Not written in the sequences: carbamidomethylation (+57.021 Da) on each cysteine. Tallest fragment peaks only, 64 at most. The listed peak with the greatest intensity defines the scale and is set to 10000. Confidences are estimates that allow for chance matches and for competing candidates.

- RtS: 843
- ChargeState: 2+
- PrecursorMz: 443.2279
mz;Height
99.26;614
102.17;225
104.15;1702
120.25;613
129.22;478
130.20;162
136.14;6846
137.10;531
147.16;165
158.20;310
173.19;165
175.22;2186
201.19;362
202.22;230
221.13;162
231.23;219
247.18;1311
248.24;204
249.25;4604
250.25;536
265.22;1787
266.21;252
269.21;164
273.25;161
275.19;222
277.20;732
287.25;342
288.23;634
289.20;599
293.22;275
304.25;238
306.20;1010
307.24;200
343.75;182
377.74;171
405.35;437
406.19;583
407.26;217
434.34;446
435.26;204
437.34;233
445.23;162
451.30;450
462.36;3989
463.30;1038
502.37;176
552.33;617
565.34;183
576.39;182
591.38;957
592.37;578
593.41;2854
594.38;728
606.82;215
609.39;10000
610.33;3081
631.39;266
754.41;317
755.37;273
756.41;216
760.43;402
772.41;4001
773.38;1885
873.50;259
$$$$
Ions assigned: {"120.25": "F immonium", "136.14": "Y immonium", "158.20": "y1-NH3", "175.22": "y1", "249.25": "a2", "277.20": "b2", "287.25": "y2-NH3", "304.25": "y2", "306.20": "a3", "451.30": "y3", "552.33": "y4", "591.38": "y5-H2O", "609.39": "y5", "610.33": "y5 iso1", "754.41": "y6-H2O", "772.41": "y6", "773.38": "y6 iso1"}
Plausible peptides:
- LYGTFER	99%
Mods: none | Chemical formula: C41H60N10O12 | Theoretical neutral mass: 884.4392 Da | Mass error: +2.3 ppm | Intensity explained: 60% | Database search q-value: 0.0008 | Protein's organism: Nitrosopumilus maritimus | Observed mass: 884.441 Da

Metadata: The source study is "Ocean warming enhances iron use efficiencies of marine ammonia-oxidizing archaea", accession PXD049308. Sample from Nitrosopumilus maritimus SCM1. Recorded for this sample: strain: SCM1; material: whole cells; medium: trace metal clean medium with 1 mM ammonia. Protein digestion was performed with trypsin. These spectra were measured on Orbitrap Fusion. Expect fragment mass errors of up to 0.5 m/z.